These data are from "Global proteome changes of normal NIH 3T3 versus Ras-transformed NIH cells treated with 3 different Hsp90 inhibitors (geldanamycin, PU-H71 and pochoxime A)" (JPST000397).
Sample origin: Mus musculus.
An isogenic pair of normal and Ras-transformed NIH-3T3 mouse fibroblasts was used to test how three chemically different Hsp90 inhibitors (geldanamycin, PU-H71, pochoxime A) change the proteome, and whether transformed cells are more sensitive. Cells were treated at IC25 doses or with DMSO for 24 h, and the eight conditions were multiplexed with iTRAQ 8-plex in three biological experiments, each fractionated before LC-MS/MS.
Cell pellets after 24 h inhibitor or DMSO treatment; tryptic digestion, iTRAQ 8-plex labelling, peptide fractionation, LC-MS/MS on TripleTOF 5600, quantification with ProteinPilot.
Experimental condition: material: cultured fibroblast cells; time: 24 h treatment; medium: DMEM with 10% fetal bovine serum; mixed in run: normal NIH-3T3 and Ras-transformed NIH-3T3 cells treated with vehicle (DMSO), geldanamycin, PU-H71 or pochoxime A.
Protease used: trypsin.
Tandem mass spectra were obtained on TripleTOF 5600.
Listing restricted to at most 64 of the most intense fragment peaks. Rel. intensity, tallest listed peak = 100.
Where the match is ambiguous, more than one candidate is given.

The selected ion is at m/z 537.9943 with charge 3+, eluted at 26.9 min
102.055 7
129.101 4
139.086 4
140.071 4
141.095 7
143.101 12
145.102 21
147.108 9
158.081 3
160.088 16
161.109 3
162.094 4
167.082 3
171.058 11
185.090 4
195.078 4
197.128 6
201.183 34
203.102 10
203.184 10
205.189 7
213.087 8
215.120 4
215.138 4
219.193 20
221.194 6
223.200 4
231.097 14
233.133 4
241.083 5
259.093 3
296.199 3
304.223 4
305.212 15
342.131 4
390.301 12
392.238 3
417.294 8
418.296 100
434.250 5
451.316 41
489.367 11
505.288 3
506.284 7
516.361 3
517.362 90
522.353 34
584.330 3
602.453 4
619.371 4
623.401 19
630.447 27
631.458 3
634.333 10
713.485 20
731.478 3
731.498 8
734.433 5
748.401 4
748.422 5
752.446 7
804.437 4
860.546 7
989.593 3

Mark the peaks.
102.055 imm E
197.128 int(IT-H2O)
203.102 int(TE-CO)
213.087 int(TE-H2O)
215.138 int(IT)
231.097 int(TE)
241.083 int(EE-H2O)
259.093 int(EE)
305.212 cleaved tag
390.301 a1+
418.296 b1+
451.316 y1+
489.367 a2+
517.362 b2+
522.353 y2+
602.453 a3+
623.401 y3+
630.447 b3+
713.485 b4-H2O+
731.498 b4+
734.433 y4-H2O+
752.446 y4+
860.546 b5+

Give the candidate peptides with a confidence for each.
[iTRAQ8plex]-LVITEETAK[iTRAQ8plex] - 99%

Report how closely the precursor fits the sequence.
The calculated m/z equals 537.9974; accordingly, the error equals -5.8 ppm.

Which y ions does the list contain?
y1, y2, y3 and y4.